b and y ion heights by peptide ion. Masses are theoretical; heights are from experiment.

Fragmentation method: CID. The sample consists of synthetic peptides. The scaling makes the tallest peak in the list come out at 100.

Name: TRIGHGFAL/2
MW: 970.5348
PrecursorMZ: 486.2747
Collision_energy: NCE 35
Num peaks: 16
203.139 5 y2+
258.156 3 b2+
283.164 2 b5++
311.675 17 b6++
371.240 37 b3+
385.209 69 b7++
407.229 13 y4+
420.727 100 b8++
428.262 3 b4+
544.288 2 y5+
565.320 16 b5+
601.309 1 y6+
622.342 9 b6+
714.393 4 y7+
769.410 8 b7+
840.448 2 b8+

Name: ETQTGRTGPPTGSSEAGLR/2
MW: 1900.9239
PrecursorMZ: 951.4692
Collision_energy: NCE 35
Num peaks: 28
416.262 17 y4+
632.336 3 y6+
673.326 9 b6+
693.360 2 y14++
721.871 7 y15++
743.842 2 b15++
772.395 5 y16++
774.374 3 b7+
776.390 9 y8+
779.361 2 b16++
831.396 10 b8+
836.424 5 y17++
877.437 3 y9+
886.948 100 y18++
928.448 3 b9+
974.490 7 y10+
1071.543 28 y11+
1126.549 3 b11+
1128.564 31 y12+
1183.570 2 b12+
1229.612 31 y13+
1270.602 3 b13+
1357.634 5 b14+
1442.735 2 y15+
1486.677 28 b15+
1557.714 3 b16+
1614.735 2 b17+
1727.819 10 b18+

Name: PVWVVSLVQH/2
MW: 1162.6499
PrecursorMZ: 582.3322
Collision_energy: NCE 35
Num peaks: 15
197.128 17 b2+
284.135 4 y2+
341.698 1 y6++
383.208 65 b3+
482.276 70 b4+
484.272 10 y8++
496.288 31 y4+
533.806 8 y9++
668.377 15 b6+
682.388 61 y6+
781.461 43 b7+
880.529 10 b8+
967.536 100 y8+
1008.588 5 b9+
1066.604 5 y9+

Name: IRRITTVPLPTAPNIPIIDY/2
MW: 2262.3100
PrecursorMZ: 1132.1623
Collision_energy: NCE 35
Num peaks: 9
620.329 14 y5+
765.959 14 b14++
822.501 14 b15++
927.570 7 b17++
944.509 7 y8+
984.112 14 b18++
1050.678 100 b9+
1213.646 7 y11+
1423.783 7 y13+

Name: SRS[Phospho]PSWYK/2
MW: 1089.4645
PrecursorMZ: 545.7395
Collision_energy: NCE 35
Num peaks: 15
244.140 9 b2+
292.147 7 y4++
310.176 25 y2+
391.155 1 b6++
411.139 56 b3+
424.173 8 y6++
472.687 3 b7++
502.223 6 y7++
508.192 2 b4+
583.287 2 y4+
595.224 2 b5+
680.340 100 y5+
781.303 8 b6+
847.339 12 y6+
944.366 29 b7+

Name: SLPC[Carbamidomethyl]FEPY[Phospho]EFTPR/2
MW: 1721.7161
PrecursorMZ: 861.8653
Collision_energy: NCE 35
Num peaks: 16
272.172 2 y2+
373.219 1 y3+
458.207 1 b4+
520.288 1 y4+
605.275 3 b5+
633.266 1 y9++
649.330 1 y5+
713.281 2 y10++
734.318 6 b6+
761.807 100 y11++
818.349 6 y12++
989.413 17 y7+
1118.455 2 y8+
1265.524 3 y9+
1451.559 1 b11+
1548.612 1 b12+